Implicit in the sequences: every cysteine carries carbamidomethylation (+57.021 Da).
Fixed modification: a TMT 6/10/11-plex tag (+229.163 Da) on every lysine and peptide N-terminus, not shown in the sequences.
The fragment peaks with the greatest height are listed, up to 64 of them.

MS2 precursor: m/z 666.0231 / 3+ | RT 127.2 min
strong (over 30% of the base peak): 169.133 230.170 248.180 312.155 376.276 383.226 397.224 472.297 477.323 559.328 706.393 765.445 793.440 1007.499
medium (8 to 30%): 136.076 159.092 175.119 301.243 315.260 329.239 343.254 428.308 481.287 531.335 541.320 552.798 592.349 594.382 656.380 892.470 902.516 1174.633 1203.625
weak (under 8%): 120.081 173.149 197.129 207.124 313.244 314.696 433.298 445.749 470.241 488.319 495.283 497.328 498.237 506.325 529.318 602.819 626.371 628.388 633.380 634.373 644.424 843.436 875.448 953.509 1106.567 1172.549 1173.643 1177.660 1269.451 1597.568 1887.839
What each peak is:
- y1, 376.276
- y2, 477.323
- y3, 592.349
- y4, 706.393
- y5, 892.470
- y6, 1007.499
- y7, 1106.567
- y8, 1203.625
- b1, 343.254
- b2, 472.297
- b3, 559.328
- b4, 656.380
- b5, 793.440
- b5^2, 397.224
- b6^2, 445.749
- b7^2, 495.283
- b8^2, 552.798
- y5-NH3, 875.448
- b3-H2O, 541.320
- a1, 315.260
- a3, 531.335
- a4, 628.388
- a5, 765.445
- PV-CO internal, 169.133
- PV internal, 197.129
- PVD internal, 312.155
- PVDW internal, 498.237
- W immonium, 159.092
- whole tag, 230.170
Suggested sequence: IESPHPVDWNDTK
Assignment confidence: very strong
Modified residues: only the fixed ones | Formula: C84[13C]8H140N20[15N]2O27 | Calculated mass: 1995.0467 Da | Share of listed intensity explained: 74% | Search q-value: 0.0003 | Observed mass: 1995.047 Da | Order not shown by the fragments: none

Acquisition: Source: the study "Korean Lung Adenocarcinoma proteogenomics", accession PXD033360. Derived from Homo sapiens. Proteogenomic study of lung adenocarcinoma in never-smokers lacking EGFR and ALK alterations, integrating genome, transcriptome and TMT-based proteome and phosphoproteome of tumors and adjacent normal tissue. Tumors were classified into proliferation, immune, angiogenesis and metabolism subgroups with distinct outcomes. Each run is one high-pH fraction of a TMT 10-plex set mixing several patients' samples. Experimental condition: material: lung tissue; clinical group: never-smoker lung adenocarcinoma without EGFR or ALK alteration; extract: tryptic peptides, high-pH reversed-phase fraction, global proteome; fraction: 8. Protease used: trypsin. Measured on Q Exactive (HCD).